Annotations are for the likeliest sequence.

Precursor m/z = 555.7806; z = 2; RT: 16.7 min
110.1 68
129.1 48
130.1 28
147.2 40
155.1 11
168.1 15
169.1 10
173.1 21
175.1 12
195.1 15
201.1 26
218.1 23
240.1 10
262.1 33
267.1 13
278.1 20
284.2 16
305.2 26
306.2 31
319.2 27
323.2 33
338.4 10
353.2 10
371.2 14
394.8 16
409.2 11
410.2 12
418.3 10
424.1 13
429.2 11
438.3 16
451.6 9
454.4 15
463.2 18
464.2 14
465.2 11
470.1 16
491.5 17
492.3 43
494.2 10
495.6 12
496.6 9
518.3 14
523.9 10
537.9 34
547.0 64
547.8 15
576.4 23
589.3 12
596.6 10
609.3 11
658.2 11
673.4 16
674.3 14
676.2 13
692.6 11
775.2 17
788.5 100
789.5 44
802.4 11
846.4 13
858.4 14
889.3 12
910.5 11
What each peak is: y1 = 147.2 | y2 = 218.1 | y3 = 319.2 | y4 = 418.3 | y6 = 576.4 | y8 = 788.5 | y8++ = 394.8 | b3 = 323.2 | y1-H2O = 129.1 | y2-NH3 = 201.1 | y7-H2O = 673.4 | b2-H2O = 168.1 | b3-H2O = 305.2 | b3-NH3 = 306.2 | b6-NH3 = 589.3 | p-H2O++ = 547.0 | Imm-H = 110.1 | y8 isotope = 789.5
Peptide matches:
- QGHPDASVTAK [very strong, 99%]
Elemental formula: C46H75N15O17
Monoisotopic mass: 1109.5465 Da
Error: +0.1 ppm
Matched intensity: 48%
Bond coverage: 6 of 10
Protein match: Nascent polypeptide-associated complex subunit alpha, muscle-specific form (Naca, P70670)
Precursor neutral mass: 1109.547 Da

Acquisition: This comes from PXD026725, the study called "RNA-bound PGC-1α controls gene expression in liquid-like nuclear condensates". Taxonomy: Mus musculus. Enzymatic digestion was performed using trypsin. MS2 resolution: low (0.5 m/z tolerance).